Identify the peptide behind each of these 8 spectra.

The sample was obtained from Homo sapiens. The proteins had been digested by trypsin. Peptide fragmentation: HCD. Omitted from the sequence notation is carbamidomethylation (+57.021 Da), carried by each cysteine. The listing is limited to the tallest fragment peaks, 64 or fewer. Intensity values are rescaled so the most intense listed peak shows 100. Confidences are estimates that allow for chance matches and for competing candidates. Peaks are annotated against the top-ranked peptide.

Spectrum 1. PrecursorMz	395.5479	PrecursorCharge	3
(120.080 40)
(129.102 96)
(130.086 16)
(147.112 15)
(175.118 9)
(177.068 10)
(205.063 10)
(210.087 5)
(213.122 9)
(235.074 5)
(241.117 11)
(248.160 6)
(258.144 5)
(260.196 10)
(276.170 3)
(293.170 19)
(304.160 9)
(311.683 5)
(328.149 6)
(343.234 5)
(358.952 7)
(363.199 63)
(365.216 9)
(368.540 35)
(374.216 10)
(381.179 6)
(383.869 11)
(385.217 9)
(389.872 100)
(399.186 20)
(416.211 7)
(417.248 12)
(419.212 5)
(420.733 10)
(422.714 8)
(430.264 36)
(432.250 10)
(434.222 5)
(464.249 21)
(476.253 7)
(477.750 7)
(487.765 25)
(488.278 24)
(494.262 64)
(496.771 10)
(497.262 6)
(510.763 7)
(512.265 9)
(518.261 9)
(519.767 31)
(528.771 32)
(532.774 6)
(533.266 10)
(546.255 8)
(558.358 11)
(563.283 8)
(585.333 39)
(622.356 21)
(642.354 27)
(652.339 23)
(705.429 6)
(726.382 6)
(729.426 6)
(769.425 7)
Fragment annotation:
- y1, 147.112
- y2, 260.196
- y4, 494.262
- y5, 622.356
- y5^2, 311.683
- y6, 769.425
- y6^2, 385.217
- y7^2, 420.733
- y8^2, 464.249
- y9^2, 528.771
- b2, 258.144
- b4, 416.211
- b5, 563.283
- b9^2, 519.767
- y1-H2O, 129.102
- y1-NH3, 130.086
- y3-CH4SO, 343.234
- y4-CH4SO, 430.264
- y4-H2O, 476.253
- y5-CH4SO, 558.358
- y6-CH4SO, 705.429
- y8-CH4SO^2, 432.250
- y9-CH4SO^2, 496.771
- b2-NH3, 241.117
- b3-NH3, 328.149
- b4-NH3, 399.186
- b5-NH3, 546.255
- b9-H2O^2, 510.763
- parent-CH4SO^3, 374.216
- parent-NH3^3, 389.872
- int(SM[+15.9949]), 235.074
- int(FK), 276.170
- int(FKS), 363.199
- Imm-F, 120.080
Potential peptides:
1) KESAFKSM[+15.9949]LK: firm
Mods: oxidation on M8
Monoisotopic mass: 1183.6271 Da
Source protein: Pre-mRNA-processing factor 40 homolog A (PRPF40A, O75400)
Stretches of unproven order: S7-M8

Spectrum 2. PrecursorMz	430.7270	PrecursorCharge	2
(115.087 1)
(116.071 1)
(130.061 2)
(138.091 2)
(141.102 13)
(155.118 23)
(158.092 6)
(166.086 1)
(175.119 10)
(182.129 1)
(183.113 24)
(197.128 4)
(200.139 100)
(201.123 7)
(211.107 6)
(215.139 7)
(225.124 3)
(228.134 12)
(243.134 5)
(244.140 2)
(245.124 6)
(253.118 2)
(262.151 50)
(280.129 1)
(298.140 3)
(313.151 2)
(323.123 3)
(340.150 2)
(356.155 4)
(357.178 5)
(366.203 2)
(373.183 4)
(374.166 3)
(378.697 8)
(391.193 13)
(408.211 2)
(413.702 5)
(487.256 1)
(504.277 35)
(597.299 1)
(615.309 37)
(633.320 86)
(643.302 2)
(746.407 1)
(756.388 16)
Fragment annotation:
- y1, 175.119
- y2, 262.151
- y3, 391.193
- y4, 504.277
- y5, 633.320
- y6, 746.407
- b2, 228.134
- b3, 357.178
- y1-NH3, 158.092
- y2-H2O, 244.140
- y2-NH3, 245.124
- y3-H2O, 373.183
- y3-NH3, 374.166
- y5-H2O, 615.309
- b2-NH3, 211.107
- b3-NH3, 340.150
- a2, 200.139
- int(IE-CO), 215.139
- int(IE-H2O), 225.124
- int(IE), 243.134
Potential peptides:
1) NIEIESR: firm
Mods: none
Monoisotopic mass: 859.4399 Da
Source protein: Dentin matrix acidic phosphoprotein 1 (DMP1, Q13316)
Stretches of unproven order: none

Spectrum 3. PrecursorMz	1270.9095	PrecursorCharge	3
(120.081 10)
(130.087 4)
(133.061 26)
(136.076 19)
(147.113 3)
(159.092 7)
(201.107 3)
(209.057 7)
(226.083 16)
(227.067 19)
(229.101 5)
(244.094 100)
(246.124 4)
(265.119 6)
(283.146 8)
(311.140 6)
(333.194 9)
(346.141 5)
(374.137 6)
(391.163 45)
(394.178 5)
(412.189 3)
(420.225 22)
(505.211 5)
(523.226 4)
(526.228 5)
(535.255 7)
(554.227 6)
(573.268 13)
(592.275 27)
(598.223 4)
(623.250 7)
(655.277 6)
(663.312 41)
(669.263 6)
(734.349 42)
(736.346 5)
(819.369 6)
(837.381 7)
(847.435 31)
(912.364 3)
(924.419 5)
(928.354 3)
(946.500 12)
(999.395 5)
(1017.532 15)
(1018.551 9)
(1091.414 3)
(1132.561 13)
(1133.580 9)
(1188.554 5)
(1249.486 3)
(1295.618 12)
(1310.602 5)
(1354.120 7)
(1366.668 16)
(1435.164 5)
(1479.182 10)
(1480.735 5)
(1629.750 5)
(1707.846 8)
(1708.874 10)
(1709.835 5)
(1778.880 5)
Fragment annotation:
- y1, 147.113
- y2, 333.194
- y3, 420.225
- y4, 535.255
- y5, 592.275
- y6, 663.312
- y7, 734.349
- y8, 847.435
- y9, 946.500
- y10, 1017.532
- y11, 1132.561
- y13, 1366.668
- y16, 1707.846
- y17, 1778.880
- y24^2, 1188.554
- y28^2, 1435.164
- b2, 244.094
- b3, 391.163
- b4, 554.227
- b5, 655.277
- y1-NH3, 130.087
- b2-H2O, 226.083
- b2-NH3, 227.067
- b3-NH3, 374.137
- b7-H2O, 837.381
- b8-H2O, 924.419
- a4, 526.228
- int(PM-CO), 201.107
- int(PM), 229.101
- int(YT), 265.119
- int(FY-CO), 283.146
- int(FY), 311.140
- int(FYT-H2O), 394.178
- int(FYT), 412.189
- Imm-F, 120.081
- Imm-Y, 136.076
- Imm-W, 159.092
Potential peptides:
1) DQFYTSLSYSGWGGSSGHDAPMIAYDAVLAAGDSWK: firm
Mods: none
Monoisotopic mass: 3809.6944 Da
Source protein: ADP-ribosylhydrolase ARH1 (ADPRH, P54922)
Stretches of unproven order: D1-Q2, S6-S8, Y9-W12, G13-D19, P21-I23, A24-Y25

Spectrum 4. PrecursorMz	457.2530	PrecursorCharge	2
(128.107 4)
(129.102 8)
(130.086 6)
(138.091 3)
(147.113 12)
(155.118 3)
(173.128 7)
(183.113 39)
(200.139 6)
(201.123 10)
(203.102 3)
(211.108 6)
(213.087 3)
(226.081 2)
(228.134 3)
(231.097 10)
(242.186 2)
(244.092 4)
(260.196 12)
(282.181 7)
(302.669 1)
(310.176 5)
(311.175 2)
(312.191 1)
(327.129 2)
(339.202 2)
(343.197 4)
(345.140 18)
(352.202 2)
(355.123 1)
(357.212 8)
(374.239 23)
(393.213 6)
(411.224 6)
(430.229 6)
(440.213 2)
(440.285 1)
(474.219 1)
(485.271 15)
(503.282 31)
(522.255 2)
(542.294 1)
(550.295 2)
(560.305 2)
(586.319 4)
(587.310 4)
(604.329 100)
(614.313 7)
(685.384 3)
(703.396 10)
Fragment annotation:
- y1, 147.113
- y2, 260.196
- y3, 374.239
- y4, 503.282
- y5, 604.329
- y5^2, 302.669
- y6, 703.396
- y6^2, 352.202
- b2, 211.108
- b3, 310.176
- b4, 411.224
- y1-H2O, 129.102
- y1-NH3, 130.086
- y2-H2O, 242.186
- y3-NH3, 357.212
- y4-H2O, 485.271
- y5-H2O, 586.319
- y6-H2O, 685.384
- y6-H2O^2, 343.197
- b4-H2O, 393.213
- b5-H2O, 522.255
- a2, 183.113
- a3, 282.181
- int(VT-CO), 173.128
- int(NL-CO), 200.139
- int(VT), 201.123
- int(TE-CO), 203.102
- int(TE-H2O), 213.087
- int(EN-H2O), 226.081
- int(NL), 228.134
- int(TE), 231.097
- int(EN), 244.092
- int(TEN-H2O), 327.129
- int(TEN), 345.140
Potential peptides:
1) [-17.0265]-QVVTENLK: firm
Mods: cyclisation to pyroglutamate on the N-terminus
Monoisotopic mass: 912.4916 Da
Source protein: Protein Wnt-10b (WNT10B, O00744)
Stretches of unproven order: Q1-V2

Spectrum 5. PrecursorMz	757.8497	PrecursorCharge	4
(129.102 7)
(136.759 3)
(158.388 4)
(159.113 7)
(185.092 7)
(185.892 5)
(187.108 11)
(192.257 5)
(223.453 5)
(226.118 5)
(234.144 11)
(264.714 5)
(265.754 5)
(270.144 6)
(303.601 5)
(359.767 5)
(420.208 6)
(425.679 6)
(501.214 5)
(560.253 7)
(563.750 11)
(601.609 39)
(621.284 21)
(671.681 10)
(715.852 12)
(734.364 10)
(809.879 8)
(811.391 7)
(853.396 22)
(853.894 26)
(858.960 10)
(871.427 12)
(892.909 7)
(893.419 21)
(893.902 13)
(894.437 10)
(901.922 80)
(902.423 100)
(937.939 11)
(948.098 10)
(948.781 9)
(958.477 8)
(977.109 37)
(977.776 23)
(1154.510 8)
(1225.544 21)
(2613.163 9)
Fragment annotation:
- y2, 234.144
- y4, 420.208
- y6, 621.284
- y7, 734.364
- y8, 871.427
- y14^2, 715.852
- y16^2, 809.879
- y17^2, 853.396
- y18^2, 901.922
- y18^3, 601.609
- b2, 187.108
- b10, 1154.510
- b11, 1225.544
- y1-H2O, 129.102
- y18-H2O^2, 892.909
- b3-H2O, 270.144
- a2, 159.113
- int(PS), 185.092
- int(PQ), 226.118
- y17^2 13C, 853.894
- y18^2 13C, 902.423
Potential peptides:
1) VSTMNHPQMQAPSGMNGTSLSHLSNGESK as its M+1 isotope: good
Mods: none
Monoisotopic mass: 3026.3644 Da
Source protein: Trinucleotide repeat-containing gene 6A protein (TNRC6A, Q8NDV7)
Stretches of unproven order: V1-S2, T3-Q10, G14-M15, N16-S21, S24-N25, G26-E27, S28-K29

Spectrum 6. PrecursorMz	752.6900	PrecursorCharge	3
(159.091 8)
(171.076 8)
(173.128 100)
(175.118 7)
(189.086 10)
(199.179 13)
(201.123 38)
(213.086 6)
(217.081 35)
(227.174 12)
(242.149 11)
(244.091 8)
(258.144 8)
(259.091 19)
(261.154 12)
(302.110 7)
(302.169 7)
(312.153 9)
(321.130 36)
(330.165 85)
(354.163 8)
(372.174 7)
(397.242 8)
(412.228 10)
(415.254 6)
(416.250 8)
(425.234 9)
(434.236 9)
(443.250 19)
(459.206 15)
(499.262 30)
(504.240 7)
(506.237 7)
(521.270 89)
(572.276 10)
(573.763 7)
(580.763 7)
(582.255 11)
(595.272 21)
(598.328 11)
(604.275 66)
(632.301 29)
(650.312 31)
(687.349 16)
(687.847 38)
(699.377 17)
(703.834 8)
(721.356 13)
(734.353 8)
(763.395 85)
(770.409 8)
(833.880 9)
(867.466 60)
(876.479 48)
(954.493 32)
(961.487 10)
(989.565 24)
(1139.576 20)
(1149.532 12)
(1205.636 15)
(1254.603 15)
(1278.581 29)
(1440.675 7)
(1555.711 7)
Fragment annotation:
- y3, 412.228
- y4, 499.262
- y5, 598.328
- y6, 699.377
- y7, 770.409
- y8, 867.466
- y8^2, 434.236
- y9, 954.493
- y11, 1139.576
- y12, 1254.603
- y13, 1440.675
- y14, 1555.711
- b2, 201.123
- b3, 330.165
- b4, 459.206
- y2-NH3, 258.144
- y8-H2O^2, 425.234
- y15-NH3^2, 833.880
- b3-H2O, 312.153
- a2, 173.128
- a3, 302.169
- int(IEE-H2O), 354.163
- int(IEE), 372.174
- Imm-W, 159.091
Potential peptides:
1) SIEELQDWDGQSPATVSHQK as its M+1 isotope: good
Mods: none
Monoisotopic mass: 2254.0502 Da
Source protein: Dihydropyrimidine dehydrogenase [NADP(+)] (DPYD, Q12882)
Stretches of unproven order: S1-I2, L5-Q6, G10-Q11, H18-K20

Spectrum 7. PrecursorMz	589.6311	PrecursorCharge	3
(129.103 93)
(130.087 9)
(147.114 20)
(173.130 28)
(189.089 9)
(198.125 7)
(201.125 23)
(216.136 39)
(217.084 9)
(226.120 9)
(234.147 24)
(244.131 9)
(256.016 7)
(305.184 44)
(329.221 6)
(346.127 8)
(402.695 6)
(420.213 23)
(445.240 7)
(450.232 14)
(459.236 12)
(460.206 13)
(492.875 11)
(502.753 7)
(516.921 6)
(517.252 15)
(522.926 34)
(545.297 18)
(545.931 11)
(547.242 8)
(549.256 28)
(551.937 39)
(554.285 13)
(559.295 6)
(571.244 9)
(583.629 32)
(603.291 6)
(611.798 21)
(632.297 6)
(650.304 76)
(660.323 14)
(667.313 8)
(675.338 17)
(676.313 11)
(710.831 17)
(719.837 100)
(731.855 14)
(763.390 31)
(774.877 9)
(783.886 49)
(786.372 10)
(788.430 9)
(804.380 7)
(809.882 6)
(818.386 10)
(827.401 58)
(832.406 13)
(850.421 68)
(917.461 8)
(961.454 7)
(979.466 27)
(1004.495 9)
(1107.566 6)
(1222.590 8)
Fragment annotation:
- y1, 147.114
- y2, 234.147
- y3, 305.184
- y4, 420.213
- y5, 549.256
- y6, 650.304
- y7, 763.390
- y8, 850.421
- y9, 979.466
- y10, 1107.566
- y10^2, 554.285
- y11, 1222.590
- y11^2, 611.798
- y12^2, 676.313
- y13^2, 719.837
- y14^2, 783.886
- y14^3, 522.926
- y15^2, 827.401
- y15^3, 551.937
- b2, 201.125
- b3, 329.221
- b5, 545.297
- b6, 660.323
- b8, 917.461
- b8^2, 459.236
- b9, 1004.495
- b9^2, 502.753
- b10^2, 559.295
- b13^2, 731.855
- y1-H2O, 129.103
- y1-NH3, 130.087
- y2-H2O, 216.136
- y6-H2O, 632.297
- y8-H2O, 832.406
- y9-H2O, 961.454
- y11-NH3^2, 603.291
- y12-H2O^2, 667.313
- y13-H2O^2, 710.831
- y14-H2O^2, 774.877
- b8-H2O^2, 450.232
- a2, 173.130
- parent-H2O^3, 583.629
- int(SE-CO), 189.089
- int(SE), 217.084
- int(DK), 244.131
- int(TED), 346.127
- int(KSED), 460.206
Potential peptides:
1) LSKSEDKESLTEDASK: firm
Mods: none
Monoisotopic mass: 1765.8582 Da
Source protein: Fanconi anemia group D2 protein (FANCD2, Q9BXW9)
Stretches of unproven order: none

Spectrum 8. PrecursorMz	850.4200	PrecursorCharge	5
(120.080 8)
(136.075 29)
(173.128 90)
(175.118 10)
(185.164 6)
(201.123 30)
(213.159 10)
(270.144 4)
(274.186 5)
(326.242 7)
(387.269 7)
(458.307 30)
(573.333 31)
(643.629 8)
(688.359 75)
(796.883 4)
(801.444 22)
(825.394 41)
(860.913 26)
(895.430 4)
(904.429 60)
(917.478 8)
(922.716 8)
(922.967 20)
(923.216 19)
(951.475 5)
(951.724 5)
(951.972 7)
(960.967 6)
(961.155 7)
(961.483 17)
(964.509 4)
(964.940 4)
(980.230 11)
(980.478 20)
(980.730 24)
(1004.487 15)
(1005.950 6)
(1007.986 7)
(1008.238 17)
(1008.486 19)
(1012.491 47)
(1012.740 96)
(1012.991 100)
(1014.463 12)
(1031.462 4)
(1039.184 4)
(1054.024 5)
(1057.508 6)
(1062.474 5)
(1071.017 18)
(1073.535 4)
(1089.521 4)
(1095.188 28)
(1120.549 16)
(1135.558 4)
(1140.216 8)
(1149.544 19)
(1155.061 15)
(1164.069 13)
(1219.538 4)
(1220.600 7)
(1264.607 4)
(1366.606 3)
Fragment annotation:
- y1, 175.118
- y2, 274.186
- y3, 387.269
- y4, 458.307
- y5, 573.333
- y6, 688.359
- y7, 801.444
- y8, 964.509
- y11, 1264.607
- y14^2, 796.883
- y15^2, 825.394
- y16^2, 860.913
- y17^2, 904.429
- y18^2, 960.967
- y19^2, 1004.487
- y20^2, 1054.024
- y25^3, 917.478
- y26^3, 961.155
- y28^3, 1039.184
- y31^3, 1140.216
- b2, 201.123
- b9, 1031.462
- b11, 1219.538
- b12, 1366.606
- b16^2, 964.940
- b16^3, 643.629
- b18^2, 1071.017
- b19^2, 1120.549
- b20^2, 1164.069
- b21^2, 1220.600
- b30^3, 1095.188
- b31^3, 1149.544
- y17-H2O^2, 895.430
- y18-H2O^2, 951.972
- b20-H2O^2, 1155.061
- a2, 173.128
- int(VL-CO), 185.164
- int(VL), 213.159
- Imm-F, 120.080
- Imm-Y, 136.075
- y26^3 13C, 961.483
Potential peptides:
1) SLEDDIRSDTSFMFQRVLVSLSAGGRDEGNYLDDALVR as its M+1 isotope: good
Mods: none
Monoisotopic mass: 4246.0601 Da
Source protein: Annexin A4 (ANXA4, P09525)
Stretches of unproven order: S1-L2, E3-R7, S8-D9, F14-R16, V17-L18, G25-D27, E28-N30